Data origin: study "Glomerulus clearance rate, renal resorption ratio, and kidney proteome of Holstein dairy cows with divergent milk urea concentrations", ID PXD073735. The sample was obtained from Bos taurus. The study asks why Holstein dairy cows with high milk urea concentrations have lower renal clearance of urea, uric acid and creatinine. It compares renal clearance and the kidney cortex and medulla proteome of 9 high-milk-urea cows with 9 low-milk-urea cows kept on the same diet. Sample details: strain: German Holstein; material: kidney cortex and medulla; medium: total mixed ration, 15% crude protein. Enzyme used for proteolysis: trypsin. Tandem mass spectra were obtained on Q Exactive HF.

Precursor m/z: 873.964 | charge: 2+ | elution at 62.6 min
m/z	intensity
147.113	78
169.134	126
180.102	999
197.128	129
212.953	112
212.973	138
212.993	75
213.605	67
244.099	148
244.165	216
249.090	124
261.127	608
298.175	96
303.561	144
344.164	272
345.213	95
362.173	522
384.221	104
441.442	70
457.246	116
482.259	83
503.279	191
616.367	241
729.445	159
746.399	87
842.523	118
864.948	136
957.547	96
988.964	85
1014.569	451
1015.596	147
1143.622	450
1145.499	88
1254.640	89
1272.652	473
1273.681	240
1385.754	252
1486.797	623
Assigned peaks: y1 147.113, y2 244.165, y3 345.213, y5 503.279, y6 616.367, y7 729.445, y8 842.523, y9 957.547, y10 1014.569, y11 1143.622, y12 1272.652, y13 1385.754, y14 1486.797, b2 261.127, b3 362.173, y4-H2O 384.221, y12-H2O 1254.640, b2-CH4SO 197.128, b3-CH4SO 298.175, b3-H2O 344.164, b4-H2O 457.246, parent-H2O 2+ 864.948, M(ox)T internal 249.090
Candidate sequences:
1. IM(ox)TLEEGDIILTGTPK - 0.99
Modifications: oxidation on M2 | Elemental formula: C76H131N17O27S | Monoisotopic mass: 1745.9121 Da | Matched intensity: 68% | Bonds covered: 13 of 15 | Source protein: Oxaloacetate tautomerase FAHD1, mitochondrial (FAHD1, Q2HJ98) | Location: 176-191 | Species: Bos taurus